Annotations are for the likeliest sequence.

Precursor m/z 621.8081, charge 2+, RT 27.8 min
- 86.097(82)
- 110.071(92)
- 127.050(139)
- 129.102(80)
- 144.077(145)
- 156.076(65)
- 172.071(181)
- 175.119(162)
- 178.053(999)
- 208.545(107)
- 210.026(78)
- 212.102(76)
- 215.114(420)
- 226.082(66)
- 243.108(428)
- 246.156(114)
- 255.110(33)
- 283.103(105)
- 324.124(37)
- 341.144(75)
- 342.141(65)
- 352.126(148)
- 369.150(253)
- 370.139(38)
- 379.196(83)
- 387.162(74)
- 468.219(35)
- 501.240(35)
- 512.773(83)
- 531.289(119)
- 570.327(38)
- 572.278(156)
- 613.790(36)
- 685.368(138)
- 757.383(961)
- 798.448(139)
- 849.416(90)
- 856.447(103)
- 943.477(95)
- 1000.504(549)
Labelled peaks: y1 175.12, y2 246.16, y5 531.29, y7 757.38, y7++ 379.20, y8 856.45, y9 943.48, y10 1000.50, b1 172.07, b2 243.11, b4 387.16, b2-NH3 226.08, b3-NH3 283.10, b4-H2O 369.15, b4-NH3 370.14, b5-H2O 468.22, a1 144.08, a2 215.11
Peptide: (+57.02)-NAGSVPEGVEAR (70%)
Precursor neutral mass: 1241.602 Da

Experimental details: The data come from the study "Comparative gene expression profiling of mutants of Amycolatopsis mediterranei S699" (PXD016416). Sample from Amycolatopsis mediterranei S699. Recorded for this sample: material: cells. The digest was prepared with trypsin. Analysis was carried out on Q Exactive.